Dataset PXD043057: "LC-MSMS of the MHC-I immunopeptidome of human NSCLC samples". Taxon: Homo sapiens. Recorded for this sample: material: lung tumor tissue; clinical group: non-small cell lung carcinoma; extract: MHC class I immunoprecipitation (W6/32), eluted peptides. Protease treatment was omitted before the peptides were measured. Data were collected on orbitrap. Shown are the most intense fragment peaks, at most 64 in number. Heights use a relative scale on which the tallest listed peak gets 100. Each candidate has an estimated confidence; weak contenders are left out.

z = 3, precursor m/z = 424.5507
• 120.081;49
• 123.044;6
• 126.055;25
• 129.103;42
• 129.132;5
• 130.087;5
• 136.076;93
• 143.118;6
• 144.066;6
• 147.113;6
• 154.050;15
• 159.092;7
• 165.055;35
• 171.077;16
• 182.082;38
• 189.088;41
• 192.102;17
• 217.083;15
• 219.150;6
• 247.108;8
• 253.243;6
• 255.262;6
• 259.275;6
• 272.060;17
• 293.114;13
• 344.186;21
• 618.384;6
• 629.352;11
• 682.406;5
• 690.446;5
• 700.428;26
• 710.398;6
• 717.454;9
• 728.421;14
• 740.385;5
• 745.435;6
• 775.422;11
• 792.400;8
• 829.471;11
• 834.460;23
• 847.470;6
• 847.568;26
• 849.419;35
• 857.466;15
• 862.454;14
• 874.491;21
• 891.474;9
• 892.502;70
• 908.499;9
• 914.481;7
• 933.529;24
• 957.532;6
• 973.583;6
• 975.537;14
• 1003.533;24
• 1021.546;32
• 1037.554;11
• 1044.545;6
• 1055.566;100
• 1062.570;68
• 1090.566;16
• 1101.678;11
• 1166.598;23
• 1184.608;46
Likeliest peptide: SEFVRRSVEY (0.99)
Modifications: none | Molecular formula: C56H86N16O18 | Error: -0.3 ppm | Source protein: Retinaldehyde dehydrogenase 3 (ALDH1A3, P47895) | Position in protein: 328-337 | Organism: Homo sapiens | Precursor neutral mass: 1270.630 Da | Residues the ladder does not order: V4-R6, V8-E9
What each peak is:
m/z 120.081: immonium F
m/z 136.076: immonium Y
m/z 182.082: y1
m/z 189.088: a2
m/z 217.083: b2
m/z 293.114: y2-H2O
m/z 775.422: b6
m/z 792.400: y6-NH3
m/z 834.460: a7
m/z 862.454: b7
m/z 891.474: y7-NH3
m/z 908.499: y7
m/z 1037.554: y8-H2O
m/z 1055.566: y8
m/z 1062.570: a9
m/z 1090.566: b9
m/z 1166.598: y9-H2O
m/z 1184.608: y9